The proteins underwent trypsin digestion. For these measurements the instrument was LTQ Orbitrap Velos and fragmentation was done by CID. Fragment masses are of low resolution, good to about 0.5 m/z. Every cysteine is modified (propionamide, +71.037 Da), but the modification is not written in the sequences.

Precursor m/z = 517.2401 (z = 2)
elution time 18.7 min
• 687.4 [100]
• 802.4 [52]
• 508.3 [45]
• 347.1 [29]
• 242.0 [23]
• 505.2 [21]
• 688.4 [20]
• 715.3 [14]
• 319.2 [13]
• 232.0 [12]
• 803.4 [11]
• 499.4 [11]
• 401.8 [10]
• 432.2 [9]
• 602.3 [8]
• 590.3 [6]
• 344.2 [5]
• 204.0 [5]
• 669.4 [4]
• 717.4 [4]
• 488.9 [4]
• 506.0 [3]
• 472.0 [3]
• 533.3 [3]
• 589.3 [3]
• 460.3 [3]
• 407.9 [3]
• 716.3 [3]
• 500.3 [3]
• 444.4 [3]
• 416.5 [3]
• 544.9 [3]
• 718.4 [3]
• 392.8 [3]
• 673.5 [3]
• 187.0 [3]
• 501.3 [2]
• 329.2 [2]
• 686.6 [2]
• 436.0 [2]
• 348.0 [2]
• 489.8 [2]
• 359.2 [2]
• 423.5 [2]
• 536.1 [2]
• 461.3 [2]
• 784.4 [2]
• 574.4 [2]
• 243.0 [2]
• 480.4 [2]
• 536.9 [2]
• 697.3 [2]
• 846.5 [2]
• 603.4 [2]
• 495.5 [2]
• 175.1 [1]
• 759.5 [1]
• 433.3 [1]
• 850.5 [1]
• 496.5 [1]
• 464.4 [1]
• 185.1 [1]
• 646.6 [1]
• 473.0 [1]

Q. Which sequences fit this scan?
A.
* GCDPGTLSGR, probability 99%

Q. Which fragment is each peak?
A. 175.1: y1 | 204.0: a2 | 232.0: b2 | 319.2: y3 or a3 | 329.2: b3-18 | 344.2: y7(2+) | 347.1: b3 | 401.8: y8(2+) | 432.2: y4 | 433.3: y4 M+1 | 488.9: y9(2+) | 508.3: p-18(2+) | 533.3: y5 | 590.3: y6 | 602.3: b6 | 603.4: b6 M+1 | 669.4: y7-18 | 687.4: y7 | 688.4: y7 M+1 | 715.3: b7 | 716.3: b7 M+1 | 802.4: y8 | 803.4: y8 M+1

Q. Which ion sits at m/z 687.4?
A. The signal at m/z 687.4 corresponds to y7, namely the last 7 residues (PGTLSGR), charge 1+.